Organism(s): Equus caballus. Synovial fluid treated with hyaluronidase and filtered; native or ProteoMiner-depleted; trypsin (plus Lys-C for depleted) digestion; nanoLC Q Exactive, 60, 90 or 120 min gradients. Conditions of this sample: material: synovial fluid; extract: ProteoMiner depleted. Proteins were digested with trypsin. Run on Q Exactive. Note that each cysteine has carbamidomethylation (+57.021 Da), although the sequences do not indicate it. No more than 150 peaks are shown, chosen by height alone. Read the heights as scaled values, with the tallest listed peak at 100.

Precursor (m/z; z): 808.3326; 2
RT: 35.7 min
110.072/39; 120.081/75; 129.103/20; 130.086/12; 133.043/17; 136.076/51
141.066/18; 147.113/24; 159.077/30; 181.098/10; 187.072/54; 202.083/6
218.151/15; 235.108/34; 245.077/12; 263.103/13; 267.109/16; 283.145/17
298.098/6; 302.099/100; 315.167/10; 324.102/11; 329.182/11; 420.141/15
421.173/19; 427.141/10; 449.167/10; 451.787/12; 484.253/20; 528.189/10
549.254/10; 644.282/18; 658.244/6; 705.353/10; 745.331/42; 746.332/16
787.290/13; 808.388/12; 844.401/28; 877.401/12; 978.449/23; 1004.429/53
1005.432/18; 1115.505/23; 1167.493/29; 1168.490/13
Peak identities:
  147.113 y1
  218.151 y2
  484.253 y4
  644.282 y5
  745.331 y6
  844.401 y7
  1004.429 y8
  1167.493 y9
  187.072 b2
  302.099 b3
  449.167 b4
  129.103 y1-H2O
  130.086 y1-NH3
  329.182 y3-H2O
  159.077 a2
  421.173 a4
  235.108 DF-CO internal
  245.077 ED internal
  263.103 DF internal
  267.109 HE internal
  298.098 CH internal
  324.102 YC internal
  427.141 CHE internal
  528.189 TCHE internal
  110.072 Imm-H
  120.081 Imm-F
  133.043 Imm-C(cam)
  136.076 Imm-Y
  746.332 y6 13C
  1005.432 y8 13C
  1168.490 y9 13C
Sequence: GEDFYCVTCHEAK, probability 0.99
Precursor mass error: +3.9 ppm
Backbone bonds with an ion: 10 of 12
Precursor neutral mass: 1614.651 Da
Further peaks fit a co-eluting peptide: NSLWHTGDTSDQVR (2+), giving b2 202.083, b3 315.167, y6 705.353, y8 877.401, y9 978.449, y10 1115.505